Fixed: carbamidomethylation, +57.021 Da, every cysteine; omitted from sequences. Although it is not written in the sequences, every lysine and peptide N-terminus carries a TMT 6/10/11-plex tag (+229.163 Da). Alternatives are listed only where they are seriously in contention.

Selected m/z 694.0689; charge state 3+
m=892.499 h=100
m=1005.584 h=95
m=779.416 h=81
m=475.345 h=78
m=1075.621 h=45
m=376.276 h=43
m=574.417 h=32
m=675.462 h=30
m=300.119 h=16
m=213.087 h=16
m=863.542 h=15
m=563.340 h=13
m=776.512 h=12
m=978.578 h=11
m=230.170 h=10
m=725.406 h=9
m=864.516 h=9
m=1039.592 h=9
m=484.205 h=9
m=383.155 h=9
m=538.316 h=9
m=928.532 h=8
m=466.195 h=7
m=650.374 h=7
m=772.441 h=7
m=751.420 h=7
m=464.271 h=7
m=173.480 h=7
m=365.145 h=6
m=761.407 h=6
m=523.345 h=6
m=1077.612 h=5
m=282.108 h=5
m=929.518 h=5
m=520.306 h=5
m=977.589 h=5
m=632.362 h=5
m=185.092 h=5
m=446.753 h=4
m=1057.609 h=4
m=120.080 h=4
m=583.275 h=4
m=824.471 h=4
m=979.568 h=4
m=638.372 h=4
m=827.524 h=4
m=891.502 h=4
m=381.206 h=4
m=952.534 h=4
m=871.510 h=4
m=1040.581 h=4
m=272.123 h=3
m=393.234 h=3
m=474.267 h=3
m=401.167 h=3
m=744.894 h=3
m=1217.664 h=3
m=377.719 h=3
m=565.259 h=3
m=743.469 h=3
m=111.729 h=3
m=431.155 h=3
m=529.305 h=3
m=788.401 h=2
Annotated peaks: {"y1 +K": 376.276, "y2 +V": 475.345, "y3 +V": 574.417, "y4 +T": 675.462, "y5 +T": 776.512, "y6 +S": 863.542, "y7 +D": 978.578, "y8 +P": 1075.621, "y8^2+": 538.316, "b1 +Y": 393.234, "b2 +A": 464.271, "b3 +V": 563.340, "b4 +S": 650.374, "b5 +E": 779.416, "b6 +L": 892.499, "b7 +L": 1005.584, "b9 +PD": 1217.664, "y8-H2O": 1057.609, "y8-H2O^2+": 529.305, "b4-H2O": 632.362, "b5-H2O": 761.407, "a5": 751.420, "a7": 977.589, "int. PD-CO": 185.092, "int. PD": 213.087, "int. PDS-H2O": 282.108, "int. PDS": 300.119, "int. PDST": 401.167, "tag ion": 230.170}
Candidates, best first:
* YAVSELLPDSTTVVK [0.99]
PTMs: only the fixed ones | Chemical formula: C89[13C]8H160N18[15N]2O29 | Theoretical neutral mass: 2079.1869 Da | Mass error: -1.0 ppm | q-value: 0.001 | From protein: Proton pump-interactor 1 (CHLRE_03g194350v5, A0A2K3DYI3) | Residues: 357-371 | Precursor neutral mass: 2079.185 Da | Stretches of unproven order: none

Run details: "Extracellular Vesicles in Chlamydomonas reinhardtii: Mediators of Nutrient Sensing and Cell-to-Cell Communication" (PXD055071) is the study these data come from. Taxonomy: Chlamydomonas reinhardtii. Recorded for this sample: material: extracellular vesicles from culture medium. The digesting enzyme was trypsin. Note that the data were acquired on Orbitrap Fusion with HCD fragmentation.